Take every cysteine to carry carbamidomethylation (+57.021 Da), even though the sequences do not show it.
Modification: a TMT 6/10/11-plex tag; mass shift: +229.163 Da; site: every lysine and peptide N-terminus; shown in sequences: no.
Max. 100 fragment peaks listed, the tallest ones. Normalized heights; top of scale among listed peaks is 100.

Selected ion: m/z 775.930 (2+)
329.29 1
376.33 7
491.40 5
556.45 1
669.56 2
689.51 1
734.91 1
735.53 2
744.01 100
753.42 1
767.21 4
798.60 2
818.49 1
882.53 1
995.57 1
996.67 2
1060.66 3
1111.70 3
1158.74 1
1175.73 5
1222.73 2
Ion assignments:
376.33 → y_1
491.40 → y_2
329.29 → b_1
556.45 → b_3
669.56 → b_4
798.60 → b_5
1060.66 → b_7
1175.73 → b_8
735.53 → y_4-H2O
767.21 → precursor-H2O++
Candidates, best first: {"VNLLEM(ox)DDK": "very strong, 99%"}
PTMs: oxidation on M6 | Cleavages seen: 6 of 8 | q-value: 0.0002 | Measured neutral mass: 1549.845 Da

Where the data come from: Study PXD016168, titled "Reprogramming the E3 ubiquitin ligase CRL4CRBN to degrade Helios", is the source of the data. The analysed material came from Homo sapiens. Sample details: run type: fraction series; strain: Jurkat; material: cells; health: T-cell acute lymphoblastic leukemia cell line; time: 4 hours; tmt channels: vehicle (DMSO) x3, ALV1 1 µM, ALV2 1 µM; fraction: 20. The protein sample was treated with trypsin for digestion. Acquisition: CID on Orbitrap Fusion Lumos. Low-resolution MS/MS; allow 0.5 m/z on fragment masses.